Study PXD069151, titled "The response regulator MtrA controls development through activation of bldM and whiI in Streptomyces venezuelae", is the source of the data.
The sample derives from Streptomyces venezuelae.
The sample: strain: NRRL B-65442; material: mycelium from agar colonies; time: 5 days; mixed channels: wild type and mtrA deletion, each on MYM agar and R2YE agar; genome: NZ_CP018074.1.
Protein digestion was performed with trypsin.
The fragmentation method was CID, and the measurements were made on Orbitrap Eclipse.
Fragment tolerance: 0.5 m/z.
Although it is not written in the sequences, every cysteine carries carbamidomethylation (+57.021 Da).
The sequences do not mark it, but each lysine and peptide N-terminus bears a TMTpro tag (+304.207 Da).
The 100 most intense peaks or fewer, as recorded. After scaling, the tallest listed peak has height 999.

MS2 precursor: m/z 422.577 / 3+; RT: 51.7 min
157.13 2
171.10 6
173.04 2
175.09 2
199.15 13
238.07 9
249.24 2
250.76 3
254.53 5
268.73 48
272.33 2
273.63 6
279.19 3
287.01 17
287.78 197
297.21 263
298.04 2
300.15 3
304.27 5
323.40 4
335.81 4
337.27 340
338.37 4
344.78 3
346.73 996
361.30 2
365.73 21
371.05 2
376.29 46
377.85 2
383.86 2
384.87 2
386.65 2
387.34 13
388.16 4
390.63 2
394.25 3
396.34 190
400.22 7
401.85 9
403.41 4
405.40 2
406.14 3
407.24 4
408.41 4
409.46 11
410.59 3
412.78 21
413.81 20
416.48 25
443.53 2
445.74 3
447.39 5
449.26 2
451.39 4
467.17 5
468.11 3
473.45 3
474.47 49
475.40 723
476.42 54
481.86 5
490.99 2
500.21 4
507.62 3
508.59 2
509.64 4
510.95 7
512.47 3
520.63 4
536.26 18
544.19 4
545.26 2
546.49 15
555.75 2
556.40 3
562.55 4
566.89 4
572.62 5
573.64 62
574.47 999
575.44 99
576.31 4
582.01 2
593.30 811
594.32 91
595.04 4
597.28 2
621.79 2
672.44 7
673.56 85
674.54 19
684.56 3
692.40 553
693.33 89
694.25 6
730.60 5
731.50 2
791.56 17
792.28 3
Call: AVVVGS(-18.01)YER (55%); else AVVVGSYE(-18.01)R (30%)
Measured neutral mass: 1264.709 Da
Labelled peaks for the first candidate: 268.73 = y4++ | 287.78 = b3++ | 297.21 = y5++ | 337.27 = b4++ | 346.73 = y6++ | 365.73 = b5++ | 376.29 = b1 | 396.34 = y7++ | 475.40 = b2 | 476.42 = b2 M+1 | 574.47 = b3 | 575.44 = b3 M+1 | 593.30 = y5 | 594.32 = y5 M+1 | 673.56 = b4 | 674.54 = b4 M+1 | 692.40 = y6 | 693.33 = y6 M+1